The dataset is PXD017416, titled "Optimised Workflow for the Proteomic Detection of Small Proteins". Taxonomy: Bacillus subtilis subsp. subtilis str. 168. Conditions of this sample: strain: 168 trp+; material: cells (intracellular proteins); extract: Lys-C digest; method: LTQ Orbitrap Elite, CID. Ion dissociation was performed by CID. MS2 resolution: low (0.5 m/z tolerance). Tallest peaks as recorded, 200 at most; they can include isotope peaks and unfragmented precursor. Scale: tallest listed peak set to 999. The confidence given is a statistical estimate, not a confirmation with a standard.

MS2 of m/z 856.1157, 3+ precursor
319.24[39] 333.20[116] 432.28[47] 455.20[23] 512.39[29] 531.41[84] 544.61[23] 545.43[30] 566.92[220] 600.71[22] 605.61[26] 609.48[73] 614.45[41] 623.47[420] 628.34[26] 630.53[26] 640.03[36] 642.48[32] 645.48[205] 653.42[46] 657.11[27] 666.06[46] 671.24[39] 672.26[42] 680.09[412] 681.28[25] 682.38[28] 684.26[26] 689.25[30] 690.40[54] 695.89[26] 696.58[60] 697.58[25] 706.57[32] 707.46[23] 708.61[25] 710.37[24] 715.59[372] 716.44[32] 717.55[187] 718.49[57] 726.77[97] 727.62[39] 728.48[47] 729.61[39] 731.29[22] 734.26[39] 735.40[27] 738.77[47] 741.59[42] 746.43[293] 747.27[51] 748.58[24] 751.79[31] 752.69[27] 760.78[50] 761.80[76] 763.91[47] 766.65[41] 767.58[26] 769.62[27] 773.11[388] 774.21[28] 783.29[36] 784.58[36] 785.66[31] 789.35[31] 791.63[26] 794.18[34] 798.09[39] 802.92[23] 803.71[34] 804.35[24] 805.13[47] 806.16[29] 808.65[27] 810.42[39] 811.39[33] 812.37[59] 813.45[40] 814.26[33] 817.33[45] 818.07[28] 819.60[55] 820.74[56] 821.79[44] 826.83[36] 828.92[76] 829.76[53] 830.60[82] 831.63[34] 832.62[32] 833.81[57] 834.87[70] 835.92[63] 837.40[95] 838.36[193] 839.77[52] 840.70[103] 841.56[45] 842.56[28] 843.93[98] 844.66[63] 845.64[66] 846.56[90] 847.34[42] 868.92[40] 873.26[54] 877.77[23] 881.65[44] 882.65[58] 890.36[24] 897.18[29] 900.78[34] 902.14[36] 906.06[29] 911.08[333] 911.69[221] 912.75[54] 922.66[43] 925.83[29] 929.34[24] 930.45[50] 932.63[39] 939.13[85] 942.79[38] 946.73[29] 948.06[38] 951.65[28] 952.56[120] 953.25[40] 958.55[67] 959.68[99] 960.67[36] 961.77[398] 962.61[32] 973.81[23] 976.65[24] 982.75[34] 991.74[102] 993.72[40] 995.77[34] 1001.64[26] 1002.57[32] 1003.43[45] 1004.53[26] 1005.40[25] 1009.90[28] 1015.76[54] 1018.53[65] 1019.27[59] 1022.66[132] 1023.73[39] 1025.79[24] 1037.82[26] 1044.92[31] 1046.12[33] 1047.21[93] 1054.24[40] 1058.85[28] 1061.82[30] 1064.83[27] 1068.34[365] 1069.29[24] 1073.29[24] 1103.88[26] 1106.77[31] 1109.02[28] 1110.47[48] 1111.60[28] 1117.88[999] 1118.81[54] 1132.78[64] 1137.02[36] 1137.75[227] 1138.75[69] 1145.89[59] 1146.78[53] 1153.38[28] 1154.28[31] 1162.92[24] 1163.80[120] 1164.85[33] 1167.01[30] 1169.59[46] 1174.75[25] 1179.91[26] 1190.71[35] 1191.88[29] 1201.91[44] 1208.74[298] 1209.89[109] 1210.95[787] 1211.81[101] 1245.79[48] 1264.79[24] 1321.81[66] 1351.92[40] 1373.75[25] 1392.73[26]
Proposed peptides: {"VFRHTAAYDALIADYLTNVVGEK": "almost certain"}
Elemental formula: C117H180N30O35
Monoisotopic mass: 2565.3227 Da
Share of listed intensity explained: 46%
Bonds covered: 11 of 22
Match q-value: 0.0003
Taxon: Bacillus subtilis
Precursor neutral mass: 2565.325 Da
Annotated peaks: y3 (333.20), y5 (531.41), b10++ (566.92), b11++ or b5-H2O (623.47), y6 (645.48), b12++ (680.09), b13++ (715.59), y7 (746.43), y7 iso1 (747.27), b14++ (773.11), b16++ (911.08), b17-H2O++ (952.56), b17++ (961.77), y9 (1022.66), y9 iso1 (1023.73), b19++ (1068.34), b20++ (1117.88), y10 (1137.75), y10 iso1 (1138.75), y11 (1208.74), y11 iso1 (1209.89), b22++ (1210.95), b11 (1245.79), y12 (1321.81)